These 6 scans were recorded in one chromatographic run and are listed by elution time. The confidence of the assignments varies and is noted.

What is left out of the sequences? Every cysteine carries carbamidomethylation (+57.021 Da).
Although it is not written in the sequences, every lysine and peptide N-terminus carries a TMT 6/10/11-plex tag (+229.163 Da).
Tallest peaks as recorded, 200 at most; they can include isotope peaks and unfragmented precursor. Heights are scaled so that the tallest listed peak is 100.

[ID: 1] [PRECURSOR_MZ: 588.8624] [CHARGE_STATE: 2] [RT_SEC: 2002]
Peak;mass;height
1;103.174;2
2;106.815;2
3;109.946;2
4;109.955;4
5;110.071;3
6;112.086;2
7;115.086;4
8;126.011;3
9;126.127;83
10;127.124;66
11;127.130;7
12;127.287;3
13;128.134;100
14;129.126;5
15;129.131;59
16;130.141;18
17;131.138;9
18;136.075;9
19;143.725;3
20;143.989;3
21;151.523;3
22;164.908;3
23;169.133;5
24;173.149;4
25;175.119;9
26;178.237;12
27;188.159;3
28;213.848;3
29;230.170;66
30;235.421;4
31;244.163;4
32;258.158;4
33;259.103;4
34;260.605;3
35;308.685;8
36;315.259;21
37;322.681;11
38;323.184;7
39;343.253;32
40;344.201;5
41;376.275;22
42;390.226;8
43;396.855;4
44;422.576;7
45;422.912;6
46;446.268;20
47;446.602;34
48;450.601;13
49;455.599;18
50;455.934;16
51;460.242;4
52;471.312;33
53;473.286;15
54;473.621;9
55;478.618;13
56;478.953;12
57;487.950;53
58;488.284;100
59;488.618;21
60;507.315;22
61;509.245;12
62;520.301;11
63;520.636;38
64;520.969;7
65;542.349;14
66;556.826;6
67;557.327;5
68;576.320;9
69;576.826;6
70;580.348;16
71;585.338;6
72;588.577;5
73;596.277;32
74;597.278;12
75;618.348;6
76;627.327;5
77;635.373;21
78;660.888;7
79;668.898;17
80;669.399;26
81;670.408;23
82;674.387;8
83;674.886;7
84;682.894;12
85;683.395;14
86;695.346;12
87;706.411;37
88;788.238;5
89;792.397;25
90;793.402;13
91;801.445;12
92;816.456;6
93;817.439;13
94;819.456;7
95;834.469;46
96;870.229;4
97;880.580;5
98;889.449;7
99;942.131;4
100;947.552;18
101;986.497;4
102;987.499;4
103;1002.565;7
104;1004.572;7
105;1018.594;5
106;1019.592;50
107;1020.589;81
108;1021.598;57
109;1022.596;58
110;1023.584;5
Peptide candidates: unknown
A peptide near this m/z would explain some peaks: REEAPSLRPVPPPVSGGGYR, charge 4, m/z 588.33; its peaks: y1 175.119, y5 509.245, y6 596.277, y7 695.346, y8 792.397, y9 889.449

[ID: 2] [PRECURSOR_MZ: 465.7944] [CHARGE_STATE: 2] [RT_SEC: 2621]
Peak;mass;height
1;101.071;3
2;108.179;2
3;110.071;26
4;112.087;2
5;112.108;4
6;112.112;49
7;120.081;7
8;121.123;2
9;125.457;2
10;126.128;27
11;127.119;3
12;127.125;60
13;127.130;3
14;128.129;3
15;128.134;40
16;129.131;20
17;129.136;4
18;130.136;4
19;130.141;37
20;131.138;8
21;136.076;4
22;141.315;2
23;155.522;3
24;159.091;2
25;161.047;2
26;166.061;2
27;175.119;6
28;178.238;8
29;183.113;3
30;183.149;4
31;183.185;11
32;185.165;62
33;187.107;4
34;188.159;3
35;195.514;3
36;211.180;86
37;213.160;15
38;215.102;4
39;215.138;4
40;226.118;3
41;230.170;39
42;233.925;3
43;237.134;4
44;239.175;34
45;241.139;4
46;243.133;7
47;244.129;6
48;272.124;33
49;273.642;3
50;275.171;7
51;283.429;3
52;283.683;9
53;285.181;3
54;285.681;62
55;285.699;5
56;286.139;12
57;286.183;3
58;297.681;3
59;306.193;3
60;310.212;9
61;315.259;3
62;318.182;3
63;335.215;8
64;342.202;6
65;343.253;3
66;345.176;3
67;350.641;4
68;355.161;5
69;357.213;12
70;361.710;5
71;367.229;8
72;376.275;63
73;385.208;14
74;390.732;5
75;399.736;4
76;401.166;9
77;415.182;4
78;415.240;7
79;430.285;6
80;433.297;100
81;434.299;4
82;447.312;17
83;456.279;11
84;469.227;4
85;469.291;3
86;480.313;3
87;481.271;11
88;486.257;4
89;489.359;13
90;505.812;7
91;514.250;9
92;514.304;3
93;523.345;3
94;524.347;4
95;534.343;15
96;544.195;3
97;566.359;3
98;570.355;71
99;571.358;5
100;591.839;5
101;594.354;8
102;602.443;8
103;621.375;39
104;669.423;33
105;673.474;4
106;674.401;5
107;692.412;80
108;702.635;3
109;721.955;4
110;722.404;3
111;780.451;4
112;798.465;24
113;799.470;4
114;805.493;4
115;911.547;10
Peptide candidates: no peptide assigned

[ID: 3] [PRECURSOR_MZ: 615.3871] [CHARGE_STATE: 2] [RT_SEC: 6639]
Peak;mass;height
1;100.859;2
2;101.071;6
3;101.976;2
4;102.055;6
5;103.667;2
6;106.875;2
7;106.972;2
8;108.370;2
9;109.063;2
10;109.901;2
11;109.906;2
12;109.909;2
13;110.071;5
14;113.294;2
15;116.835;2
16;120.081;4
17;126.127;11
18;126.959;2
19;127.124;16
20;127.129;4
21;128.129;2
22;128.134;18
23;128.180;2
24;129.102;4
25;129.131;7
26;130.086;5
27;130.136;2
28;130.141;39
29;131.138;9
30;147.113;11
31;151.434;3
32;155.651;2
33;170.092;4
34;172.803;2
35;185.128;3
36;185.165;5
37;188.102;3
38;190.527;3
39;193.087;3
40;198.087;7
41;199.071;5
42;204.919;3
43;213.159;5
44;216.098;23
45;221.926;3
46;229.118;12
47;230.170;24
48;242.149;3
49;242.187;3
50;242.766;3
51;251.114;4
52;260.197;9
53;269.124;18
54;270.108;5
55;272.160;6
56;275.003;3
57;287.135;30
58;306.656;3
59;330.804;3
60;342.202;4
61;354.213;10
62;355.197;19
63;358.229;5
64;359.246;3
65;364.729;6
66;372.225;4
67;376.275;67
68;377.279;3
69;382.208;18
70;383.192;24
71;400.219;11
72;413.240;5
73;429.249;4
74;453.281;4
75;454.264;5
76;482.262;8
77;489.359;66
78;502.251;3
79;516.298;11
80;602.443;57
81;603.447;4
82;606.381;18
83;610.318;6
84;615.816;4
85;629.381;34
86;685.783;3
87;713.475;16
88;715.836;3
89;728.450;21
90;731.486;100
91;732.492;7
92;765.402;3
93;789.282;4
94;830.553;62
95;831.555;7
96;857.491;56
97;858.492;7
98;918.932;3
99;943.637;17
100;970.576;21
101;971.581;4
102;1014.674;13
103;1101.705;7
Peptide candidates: unknown

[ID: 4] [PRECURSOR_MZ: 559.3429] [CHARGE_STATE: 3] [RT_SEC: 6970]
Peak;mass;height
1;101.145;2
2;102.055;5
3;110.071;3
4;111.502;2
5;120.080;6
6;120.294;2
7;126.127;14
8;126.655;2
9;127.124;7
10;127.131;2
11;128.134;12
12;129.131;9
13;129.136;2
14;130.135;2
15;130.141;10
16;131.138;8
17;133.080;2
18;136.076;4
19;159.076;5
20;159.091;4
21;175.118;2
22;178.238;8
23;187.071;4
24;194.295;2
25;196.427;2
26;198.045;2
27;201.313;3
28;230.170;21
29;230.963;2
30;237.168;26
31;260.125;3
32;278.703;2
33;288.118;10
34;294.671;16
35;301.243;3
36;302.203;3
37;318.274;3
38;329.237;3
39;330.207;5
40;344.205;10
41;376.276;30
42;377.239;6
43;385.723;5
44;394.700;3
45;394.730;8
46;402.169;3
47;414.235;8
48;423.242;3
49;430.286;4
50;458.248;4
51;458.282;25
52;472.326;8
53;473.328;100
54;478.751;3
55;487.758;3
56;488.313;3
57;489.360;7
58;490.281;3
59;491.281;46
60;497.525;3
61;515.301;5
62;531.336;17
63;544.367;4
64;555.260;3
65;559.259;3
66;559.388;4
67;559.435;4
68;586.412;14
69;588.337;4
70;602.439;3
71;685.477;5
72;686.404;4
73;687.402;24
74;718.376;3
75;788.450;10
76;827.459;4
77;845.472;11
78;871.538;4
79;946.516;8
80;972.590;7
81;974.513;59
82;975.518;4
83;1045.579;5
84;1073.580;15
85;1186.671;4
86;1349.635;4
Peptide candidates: none found

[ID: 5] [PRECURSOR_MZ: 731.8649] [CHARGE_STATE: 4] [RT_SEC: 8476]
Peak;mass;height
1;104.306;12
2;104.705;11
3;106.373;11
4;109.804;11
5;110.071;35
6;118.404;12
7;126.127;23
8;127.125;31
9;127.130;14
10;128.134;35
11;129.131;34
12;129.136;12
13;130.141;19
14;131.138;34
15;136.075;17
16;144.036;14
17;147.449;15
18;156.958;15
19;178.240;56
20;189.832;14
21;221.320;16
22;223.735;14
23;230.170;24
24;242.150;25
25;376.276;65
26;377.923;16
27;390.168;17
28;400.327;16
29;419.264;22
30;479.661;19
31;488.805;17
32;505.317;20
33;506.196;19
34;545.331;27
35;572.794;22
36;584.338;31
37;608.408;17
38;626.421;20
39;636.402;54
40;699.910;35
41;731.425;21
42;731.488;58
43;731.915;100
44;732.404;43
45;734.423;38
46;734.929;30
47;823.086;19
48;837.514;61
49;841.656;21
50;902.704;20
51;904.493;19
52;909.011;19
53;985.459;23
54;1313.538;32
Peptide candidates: unassigned

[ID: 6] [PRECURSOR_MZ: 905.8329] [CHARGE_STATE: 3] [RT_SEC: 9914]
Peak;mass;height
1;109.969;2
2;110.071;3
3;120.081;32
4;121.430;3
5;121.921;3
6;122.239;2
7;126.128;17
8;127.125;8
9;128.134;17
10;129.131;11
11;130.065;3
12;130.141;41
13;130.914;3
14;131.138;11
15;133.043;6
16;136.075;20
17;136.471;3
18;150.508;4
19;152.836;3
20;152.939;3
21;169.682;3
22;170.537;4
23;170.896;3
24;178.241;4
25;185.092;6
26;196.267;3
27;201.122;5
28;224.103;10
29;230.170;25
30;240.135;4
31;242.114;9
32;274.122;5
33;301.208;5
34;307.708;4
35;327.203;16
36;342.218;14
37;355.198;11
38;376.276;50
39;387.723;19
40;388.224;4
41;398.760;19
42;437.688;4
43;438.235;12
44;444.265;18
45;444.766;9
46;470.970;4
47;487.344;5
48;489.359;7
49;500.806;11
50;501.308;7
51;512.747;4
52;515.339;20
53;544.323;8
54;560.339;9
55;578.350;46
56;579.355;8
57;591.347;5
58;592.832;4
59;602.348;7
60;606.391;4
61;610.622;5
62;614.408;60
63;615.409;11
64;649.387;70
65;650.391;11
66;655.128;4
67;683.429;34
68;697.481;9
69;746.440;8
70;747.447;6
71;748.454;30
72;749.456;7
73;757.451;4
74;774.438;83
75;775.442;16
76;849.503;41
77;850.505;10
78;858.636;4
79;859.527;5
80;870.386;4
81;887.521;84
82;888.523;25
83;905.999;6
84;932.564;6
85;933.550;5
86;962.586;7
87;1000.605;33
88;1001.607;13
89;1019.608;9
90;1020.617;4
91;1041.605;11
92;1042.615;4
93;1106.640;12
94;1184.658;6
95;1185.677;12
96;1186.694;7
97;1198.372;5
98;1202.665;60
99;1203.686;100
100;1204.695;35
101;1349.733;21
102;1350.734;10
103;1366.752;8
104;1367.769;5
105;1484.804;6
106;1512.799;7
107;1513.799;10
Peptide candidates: unidentified

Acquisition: In terms of species, the sample is from Felis catus. Digest: trypsin. Instrument for these spectra: Orbitrap Fusion Lumos.